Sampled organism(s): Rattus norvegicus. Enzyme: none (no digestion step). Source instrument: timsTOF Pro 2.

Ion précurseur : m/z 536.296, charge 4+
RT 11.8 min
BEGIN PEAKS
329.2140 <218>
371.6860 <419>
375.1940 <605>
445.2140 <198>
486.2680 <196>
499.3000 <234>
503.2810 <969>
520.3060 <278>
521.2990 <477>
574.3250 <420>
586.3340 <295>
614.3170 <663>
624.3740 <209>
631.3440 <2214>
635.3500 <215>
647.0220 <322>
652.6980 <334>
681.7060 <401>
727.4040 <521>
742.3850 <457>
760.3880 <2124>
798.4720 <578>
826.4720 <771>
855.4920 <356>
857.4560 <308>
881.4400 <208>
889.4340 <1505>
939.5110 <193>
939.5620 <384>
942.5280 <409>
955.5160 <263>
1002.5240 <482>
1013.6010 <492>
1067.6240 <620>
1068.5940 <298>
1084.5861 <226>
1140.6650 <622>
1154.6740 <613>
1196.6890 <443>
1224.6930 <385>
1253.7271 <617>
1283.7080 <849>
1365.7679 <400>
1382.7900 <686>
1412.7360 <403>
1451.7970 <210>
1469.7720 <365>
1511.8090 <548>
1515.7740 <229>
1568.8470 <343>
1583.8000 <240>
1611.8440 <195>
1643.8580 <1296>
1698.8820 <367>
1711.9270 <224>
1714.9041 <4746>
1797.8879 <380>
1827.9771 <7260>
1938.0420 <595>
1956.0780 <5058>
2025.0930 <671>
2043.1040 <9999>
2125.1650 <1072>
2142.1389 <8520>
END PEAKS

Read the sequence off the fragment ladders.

The neutral mass calculated from the precursor m/z 536.296 and charge 4+ is 2141.155 Da.

Here is the y series, read from the C-terminus and starting from water plus a proton (19.018):
y? 375.1940: +356.1762 = unidentified residues
y? 503.2810: +128.0870 = K
y? 574.3250: +71.0440 = A
y? 631.3440: +57.0190 = G
y? 760.3880: +129.0440 = E
y? 889.4340: +129.0460 = E
y? 1002.5240: +113.0900 = L/I
y? 1515.7740: +513.2500 = unidentified residues
y? 1643.8580: +128.0840 = K
y? 1714.9041: +71.0461 = A
y? 1827.9771: +113.0730 = L/I
y? 1956.0780: +128.1009 = K
y? 2043.1040: +87.0260 = S
Gap from the last y ion to MH+: 99.06 = V

b fragments, read from the N-terminus, starting with one proton (1.007):
b? 1140.6650: +1139.6577 = unidentified residues
b? 1382.7900: +242.1250 = a gap that could be E + L/I, or K + N
b? 1568.8470: +186.0570 = a gap that could be A + D, or E + G

Combined: VSKLAK(513.2500 Da)LEEGAK(356.1762 Da). These steps give only the mass of each gap. Mass does not tell L from I, so L stands for either.

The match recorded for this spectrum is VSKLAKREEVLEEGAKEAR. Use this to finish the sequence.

The gap of 513.2500 is REEV, calculated 513.255.
The gap of 356.1762 is EAR, calculated 356.181.
Calculated mass 2141.180 Da; observed 2141.155 Da.

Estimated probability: 99%
Annotated peaks: 2043.1040 = y(18)+, 1827.9771 = y(16)+, 1956.0780 = y(17)+, 1714.9041 = y(15)+, 631.3440 = y(6)+, 760.3880 = y(7)+, 889.4340 = y(8)+, 1643.8580 = y(14)+, 503.2810 = y(4)+, 1382.7900 = b(12)+, 2025.0930 = y(18)-H2O+, 614.3170 = y(6)-NH3+, 1140.6650 = b(10)+, 1253.7271 = b(11)+, 375.1940 = y(3)+, 1938.0420 = y(17)-H2O+, 1511.8090 = b(13)+, 1002.5240 = y(9)+, 521.2990 = b(9)++, 742.3850 = y(7)-H2O+, 574.3250 = y(5)+, 371.6860 = y(7)-H2O++, 681.7060 = y(18)+++, 1365.7679 = b(12)-NH3+, 1568.8470 = b(14)+, 652.6980 = y(17)+++, 1515.7740 = y(13)+, 329.2140 = int(SKL), 445.2140 = y(8)++, 486.2680 = y(4)-NH3+